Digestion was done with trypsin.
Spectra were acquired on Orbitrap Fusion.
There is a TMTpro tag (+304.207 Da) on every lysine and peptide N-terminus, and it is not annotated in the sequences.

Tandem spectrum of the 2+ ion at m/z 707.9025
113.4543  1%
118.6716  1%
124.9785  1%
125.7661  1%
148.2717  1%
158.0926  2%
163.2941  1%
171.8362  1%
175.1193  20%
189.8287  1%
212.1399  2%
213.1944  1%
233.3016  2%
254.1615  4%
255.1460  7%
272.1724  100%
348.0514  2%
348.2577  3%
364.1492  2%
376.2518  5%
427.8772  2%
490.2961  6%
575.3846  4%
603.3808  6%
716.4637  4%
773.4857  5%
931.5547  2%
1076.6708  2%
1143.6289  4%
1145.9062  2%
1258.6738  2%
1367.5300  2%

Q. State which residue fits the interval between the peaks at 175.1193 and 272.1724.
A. Gap of 97.0531 observed, consistent with residue mass 97.0528 for proline (P).

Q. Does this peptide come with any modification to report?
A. No, there is none to report.

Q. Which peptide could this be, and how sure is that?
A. AGGLLGASPDPR, high, 99%

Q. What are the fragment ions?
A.
y1-NH3	158.0926
y1	175.1193
y2-H2O	254.1615
y2-NH3	255.1460
y2	272.1724
a1	348.2577
b1	376.2518
b3	490.2961
a4	575.3846
b4	603.3808
b5	716.4637
b6	773.4857
b8	931.5547
b10	1143.6289

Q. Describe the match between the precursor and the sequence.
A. The mass error is +0.3 ppm, as the calculated m/z is 707.9023.